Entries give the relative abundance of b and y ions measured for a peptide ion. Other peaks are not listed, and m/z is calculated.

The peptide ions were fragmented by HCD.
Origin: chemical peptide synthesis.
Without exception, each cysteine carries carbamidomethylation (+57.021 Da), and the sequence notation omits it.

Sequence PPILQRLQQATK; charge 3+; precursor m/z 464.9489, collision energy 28
648.393  10000 [y11 2+]
623.867  897 [b11 2+]
599.867  1666 [y10 2+]
573.343  897 [b10 2+]
543.325  1666 [y9 2+]
537.825  513 [b9 2+]
486.783  256 [y8 2+]
473.795  256 [b8 2+]
319.198  128 [y3]
248.160  385 [y2]
147.113  641 [y1]

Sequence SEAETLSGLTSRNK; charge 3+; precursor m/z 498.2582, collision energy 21
703.368  400 [y13 2+]
638.846  10000 [y12 2+]
603.328  1500 [y11 2+]
538.807  1100 [y10 2+]
488.283  300 [y9 2+]
431.741  200 [y8 2+]
417.162  100 [b4]
288.119  300 [b3]
217.082  2400 [b2]

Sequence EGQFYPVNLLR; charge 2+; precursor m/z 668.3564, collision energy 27
1021.583  2600 [y8]
874.515  3301 [y7]
711.451  10000 [y6]
625.262  500 [b5]
614.398  200 [y5]
515.330  400 [y4]
462.198  600 [b4]
437.761  300 [y7 2+]
401.287  100 [y3]
356.229  400 [y6 2+]
315.130  1500 [b3]
288.203  200 [y2]
175.119  200 [y1]

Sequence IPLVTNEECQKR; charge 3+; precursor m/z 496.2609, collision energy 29
1163.547  635 [y9]
1064.479  1905 [y8]
963.431  953 [y7]
849.388  635 [y6]
720.346  953 [y5]
687.346  6984 [y11 2+]
638.819  7302 [y10 2+]
591.303  1111 [y4]
582.277  10000 [y9 2+]
532.743  5081 [y8 2+]
482.219  1111 [y7 2+]
431.272  318 [y3]
425.198  318 [y6 2+]
360.677  476 [y5 2+]
324.228  159 [b3]
296.155  476 [y4 2+]
211.144  4287 [b2]
175.119  953 [y1]

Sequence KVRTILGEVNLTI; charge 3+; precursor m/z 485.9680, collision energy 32
1110.663  1100 [b10]
996.620  700 [b9]
897.552  1300 [b8]
768.509  200 [b7]
711.488  700 [b6]
662.901  300 [b12 2+]
612.377  2000 [b11 2+]
555.835  10000 [b10 2+]
498.814  3999 [b9 2+]
485.319  700 [b4]
449.279  3401 [b8 2+]
384.758  200 [b7 2+]
384.272  100 [b3]
356.247  400 [b6 2+]
299.705  200 [b5 2+]
233.150  3799 [y2]
132.102  4299 [y1]

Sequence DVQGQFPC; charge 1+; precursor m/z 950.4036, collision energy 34
675.310  900 [b6]
528.241  800 [b5]
423.170  2600 [y3]
400.183  1400 [b4]
343.161  2300 [b3]
276.101  10000 [y2]
215.103  1400 [b2]
179.048  1700 [y1]

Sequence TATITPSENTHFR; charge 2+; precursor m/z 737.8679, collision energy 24
1302.644  300 [y11]
1201.596  700 [y10]
1088.512  4299 [y9]
987.464  10000 [y8]
890.411  200 [y7]
687.344  300 [y12 2+]
674.337  400 [y5]
651.826  2100 [y11 2+]
601.302  700 [y10 2+]
544.760  2100 [y9 2+]
494.236  1200 [y8 2+]
488.271  1400 [b5]
459.246  200 [y3]
387.224  800 [b4]
322.187  200 [y2]
274.140  1600 [b3]
175.119  300 [y1]
173.092  500 [b2]

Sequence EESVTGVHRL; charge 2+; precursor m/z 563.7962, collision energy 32
868.500  5098 [y8]
781.468  1700 [y7]
682.399  10000 [y6]
581.352  5698 [y5]
524.330  800 [y4]
498.249  700 [b9 2+]
434.754  1200 [y8 2+]
425.262  2500 [y3]
391.238  700 [y7 2+]
346.124  1200 [b3]
341.703  1500 [y6 2+]
291.180  300 [y5 2+]
288.203  1200 [y2]
259.092  1700 [b2]
132.102  900 [y1]